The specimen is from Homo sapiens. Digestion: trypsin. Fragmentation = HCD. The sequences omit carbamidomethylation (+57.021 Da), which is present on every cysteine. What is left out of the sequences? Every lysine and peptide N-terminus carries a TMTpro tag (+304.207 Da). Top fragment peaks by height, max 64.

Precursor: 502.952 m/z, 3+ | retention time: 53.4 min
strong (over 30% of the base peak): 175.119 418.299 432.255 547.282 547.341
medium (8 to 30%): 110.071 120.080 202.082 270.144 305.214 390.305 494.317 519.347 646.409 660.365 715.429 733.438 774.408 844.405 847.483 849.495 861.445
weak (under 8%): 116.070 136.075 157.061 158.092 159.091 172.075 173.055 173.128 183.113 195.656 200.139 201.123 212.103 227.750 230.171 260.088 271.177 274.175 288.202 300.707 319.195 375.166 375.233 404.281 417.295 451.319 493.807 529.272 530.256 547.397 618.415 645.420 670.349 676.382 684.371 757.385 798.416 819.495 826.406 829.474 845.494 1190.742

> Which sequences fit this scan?
IEVSNLDGSLR
ID confidence: almost certain
Other candidates: none found

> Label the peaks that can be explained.
m/z 158.09: y1-NH3+
m/z 173.06: int DG
m/z 173.13: int SL-CO
m/z 175.12: y1+
m/z 183.11: int SL-H2O
m/z 201.12: int SL
m/z 202.08: int SN
m/z 260.09: int DGS
m/z 271.18: y2-NH3+
m/z 288.20: y2+
m/z 305.21: cleaved tag
m/z 375.23: y3+
m/z 390.31: a1+
m/z 418.30: b1+
m/z 432.26: y4+
m/z 519.35: a2+
m/z 529.27: y5-H2O+
m/z 530.26: y5-NH3+
m/z 547.28: y5+
m/z 547.34: b2+
m/z 618.42: a3+
m/z 646.41: b3+
m/z 660.37: y6+
m/z 715.43: b4-H2O+
m/z 733.44: b4+
m/z 757.39: y7-NH3+
m/z 774.41: y7+
m/z 829.47: b5-H2O+
m/z 844.41: y8-NH3+
m/z 847.48: b5+
m/z 861.45: y8+

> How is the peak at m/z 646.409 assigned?
At m/z 646.409: b3+, corresponding to the first 3 residues (IEV), charge 1+.